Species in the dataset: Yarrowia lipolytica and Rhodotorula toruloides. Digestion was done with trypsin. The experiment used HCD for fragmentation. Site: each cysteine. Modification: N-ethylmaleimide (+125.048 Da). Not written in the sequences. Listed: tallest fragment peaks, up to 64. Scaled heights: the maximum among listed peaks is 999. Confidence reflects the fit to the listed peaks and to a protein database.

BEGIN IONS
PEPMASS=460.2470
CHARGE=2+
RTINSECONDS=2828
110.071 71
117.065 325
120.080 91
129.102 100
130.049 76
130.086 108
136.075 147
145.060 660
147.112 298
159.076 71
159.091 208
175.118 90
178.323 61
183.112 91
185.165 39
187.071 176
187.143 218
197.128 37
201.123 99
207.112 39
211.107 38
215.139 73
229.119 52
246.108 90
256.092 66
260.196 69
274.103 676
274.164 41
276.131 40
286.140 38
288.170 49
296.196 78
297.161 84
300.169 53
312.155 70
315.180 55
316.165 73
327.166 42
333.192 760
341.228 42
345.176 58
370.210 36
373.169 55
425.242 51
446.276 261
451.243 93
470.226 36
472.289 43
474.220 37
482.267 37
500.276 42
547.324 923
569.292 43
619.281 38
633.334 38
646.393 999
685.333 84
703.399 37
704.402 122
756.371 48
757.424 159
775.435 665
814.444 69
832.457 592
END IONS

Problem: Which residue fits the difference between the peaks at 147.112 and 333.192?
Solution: They sit 186.080 apart, and that matches tryptophan (W) (residue mass 186.079).

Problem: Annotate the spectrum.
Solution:
m/z 646.393: y5
m/z 547.324: y4
m/z 333.192: y2
m/z 274.103: b3
m/z 775.435: y6
m/z 145.060: b2
m/z 832.457: y7
m/z 117.065: a2
m/z 147.112: y1
m/z 446.276: y3
m/z 187.143: internal TL-CO
m/z 159.091: imm W
m/z 187.071: internal GE
m/z 757.424: y6-H2O
m/z 130.086: y1-NH3
m/z 129.102: y1-H2O
m/z 201.123: internal VT
m/z 451.243: precursor-H2O(2+)
m/z 183.112: internal VT-H2O
m/z 246.108: a3
m/z 215.139: internal TL
m/z 316.165: y2-NH3
m/z 159.076: internal GE-CO
m/z 814.444: y7-H2O
m/z 256.092: b3-H2O
m/z 345.176: a4
m/z 373.169: b4
m/z 315.180: y2-H2O
m/z 300.169: internal LW
m/z 229.119: internal EV
m/z 569.292: b6-H2O
m/z 274.164: y4(2+)
m/z 211.107: internal EV-H2O
m/z 286.140: internal GEV
m/z 474.220: b5
m/z 197.128: internal TL-H2O

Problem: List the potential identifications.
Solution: SGEVTLWK
ID confidence: almost certain, 99%
Other possibilities: none in contention

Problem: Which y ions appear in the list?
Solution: y1, y2, y3, y4, y5, y6 and y7.

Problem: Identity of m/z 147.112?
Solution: The peak at m/z 147.112 comes from y1, that is, the last residue (K), charge 1+.

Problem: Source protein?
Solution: Transcription factor IIIC 90kDa subunit N-terminal domain-containing protein (AAT19DRAFT_8812, A0A2T0AIC3, Rhodotorula toruloides), residues 242 to 249; it is shared, with other genes numbering 1.

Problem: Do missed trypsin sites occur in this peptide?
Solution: No missed cleavages.